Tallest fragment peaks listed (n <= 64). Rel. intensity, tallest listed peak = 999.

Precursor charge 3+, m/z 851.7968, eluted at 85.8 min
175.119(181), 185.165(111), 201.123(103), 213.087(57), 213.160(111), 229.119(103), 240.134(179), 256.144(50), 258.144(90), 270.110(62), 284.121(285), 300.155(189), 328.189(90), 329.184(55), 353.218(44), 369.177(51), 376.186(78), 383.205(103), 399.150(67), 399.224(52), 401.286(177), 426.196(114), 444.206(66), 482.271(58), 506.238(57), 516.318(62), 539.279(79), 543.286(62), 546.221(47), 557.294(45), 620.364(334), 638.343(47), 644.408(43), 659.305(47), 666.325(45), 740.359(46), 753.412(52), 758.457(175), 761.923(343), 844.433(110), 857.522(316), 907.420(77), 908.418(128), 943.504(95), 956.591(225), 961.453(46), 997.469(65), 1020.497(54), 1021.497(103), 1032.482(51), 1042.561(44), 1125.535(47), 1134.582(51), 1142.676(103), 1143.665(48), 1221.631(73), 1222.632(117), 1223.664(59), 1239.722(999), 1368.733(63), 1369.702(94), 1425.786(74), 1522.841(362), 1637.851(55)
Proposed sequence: GSIADLVLFDPGEPWVVNKDLLR
P(correct): 99%
Other possibilities: none close
Molecular formula: C118H185N29O34
Mass error: +1.8 ppm
Share of listed intensity explained: 72%
Bonds covered: 16 of 22
Precursor neutral mass: 2552.369 Da
Explained peaks: y1 at 175.119 | y3 at 401.286 | y4 at 516.318 | y5 at 644.408 | y6 at 758.457 | y7 at 857.522 | y8 at 956.591 | y9 at 1142.676 | y10 at 1239.722 | y10^2 at 620.364 | y12 at 1425.786 | y13 at 1522.841 | y13^2 at 761.923 | y14 at 1637.851 | b3 at 258.144 | b4 at 329.184 | b5 at 444.206 | b6 at 557.294 | y13-NH3^2 at 753.412 | b3-H2O at 240.134 | b5-H2O at 426.196 | b6-H2O at 539.279 | b7-H2O at 638.343 | int LV-CO at 185.165 | int SI at 201.123 | int DP at 213.087 | int LV at 213.160 | int DL at 229.119 | int DPG at 270.110 | int IAD at 300.155 | int DLV at 328.189 | int LFD at 376.186 | int PWV at 383.205 | int DPGE at 399.150 | int ADLV at 399.224 | int PGEPWV at 666.325

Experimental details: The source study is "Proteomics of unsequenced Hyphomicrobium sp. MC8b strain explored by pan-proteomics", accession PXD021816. The specimen is from Hyphomicrobium sp. MC8b. Sample details: strain: MC8b; material: cells; medium: mineral minimal medium; time: exponential phase; genome: PRJEB40967. Protein cleavage by trypsin. Data were collected on Q Exactive HF.